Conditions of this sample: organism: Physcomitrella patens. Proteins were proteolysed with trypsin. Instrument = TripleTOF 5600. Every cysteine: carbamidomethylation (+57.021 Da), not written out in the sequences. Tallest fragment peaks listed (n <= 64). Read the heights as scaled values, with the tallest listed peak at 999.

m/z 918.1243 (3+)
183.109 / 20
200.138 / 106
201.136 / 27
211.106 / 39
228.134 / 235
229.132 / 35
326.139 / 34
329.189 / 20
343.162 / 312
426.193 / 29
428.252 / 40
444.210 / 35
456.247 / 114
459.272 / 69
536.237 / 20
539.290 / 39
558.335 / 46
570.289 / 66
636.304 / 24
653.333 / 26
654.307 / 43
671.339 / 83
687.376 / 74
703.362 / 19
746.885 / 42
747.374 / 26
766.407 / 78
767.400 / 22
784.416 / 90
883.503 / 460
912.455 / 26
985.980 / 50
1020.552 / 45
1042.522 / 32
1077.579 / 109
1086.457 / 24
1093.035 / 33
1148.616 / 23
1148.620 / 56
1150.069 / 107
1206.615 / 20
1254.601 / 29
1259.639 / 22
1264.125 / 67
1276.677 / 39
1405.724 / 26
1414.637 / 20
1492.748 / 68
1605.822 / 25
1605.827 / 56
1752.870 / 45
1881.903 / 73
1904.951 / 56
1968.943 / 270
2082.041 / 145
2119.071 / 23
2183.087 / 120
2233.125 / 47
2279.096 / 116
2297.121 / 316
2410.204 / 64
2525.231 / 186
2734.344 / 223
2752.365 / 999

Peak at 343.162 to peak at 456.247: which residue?
For a gap of 113.085, the match is leucine or isoleucine (L/I), with residue mass 113.084.

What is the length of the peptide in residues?
It contains 25 residues.

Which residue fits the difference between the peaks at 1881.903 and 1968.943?
The residue mass of serine (S) is 87.032, which matches the gap of 87.040.

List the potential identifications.
NLDINTLSEM[+15.9949]LSEQAGHPVEVGNIR [very high, 99%]

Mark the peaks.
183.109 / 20 none
200.138 / 106 a2
201.136 / 27 none
211.106 / 39 b2-NH3
228.134 / 235 b2
229.132 / 35 none
326.139 / 34 b3-NH3
329.189 / 20 none
343.162 / 312 b3
426.193 / 29 none
428.252 / 40 a4
444.210 / 35 internal DINT
456.247 / 114 b4
459.272 / 69 y4
536.237 / 20 none
539.290 / 39 y10^2
558.335 / 46 y5
570.289 / 66 b5
636.304 / 24 none
653.333 / 26 b6-H2O
654.307 / 43 b6-NH3
671.339 / 83 b6
687.376 / 74 y6
703.362 / 19 y13^2
746.885 / 42 y14^2
747.374 / 26 none
766.407 / 78 b7-H2O
767.400 / 22 b7-NH3
784.416 / 90 b7
883.503 / 460 y8
912.455 / 26 prec-NH3^3
985.980 / 50 none
1020.552 / 45 y9
1042.522 / 32 none
1077.579 / 109 y10
1086.457 / 24 none
1093.035 / 33 none
1148.616 / 23 y11
1148.620 / 56 none
1150.069 / 107 none
1206.615 / 20 none
1254.601 / 29 y23-NH3^2
1259.639 / 22 y12-NH3
1264.125 / 67 none
1276.677 / 39 y12
1405.724 / 26 y13
1414.637 / 20 none
1492.748 / 68 y14
1605.822 / 25 none
1605.827 / 56 y15
1752.870 / 45 y16
1881.903 / 73 y17
1904.951 / 56 y18-CH4SO
1968.943 / 270 y18
2082.041 / 145 y19
2119.071 / 23 y20-CH4SO
2183.087 / 120 y20
2233.125 / 47 y21-CH4SO
2279.096 / 116 y21-H2O
2297.121 / 316 y21
2410.204 / 64 y22
2525.231 / 186 y23
2734.344 / 223 none
2752.365 / 999 prec

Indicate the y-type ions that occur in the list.
y4, y5, y6, y8, y9, y10, y11, y12, y13, y14, y15, y16, y17, y18, y19, y20, y21, y22 and y23.

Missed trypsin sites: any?
None present.

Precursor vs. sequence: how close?
The error is +0.5 ppm relative to the theoretical m/z of 918.1239.

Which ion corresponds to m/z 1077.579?
m/z 1077.579 is assigned as y10, that is, the last 10 residues (GHPVEVGNIR), charge 1+.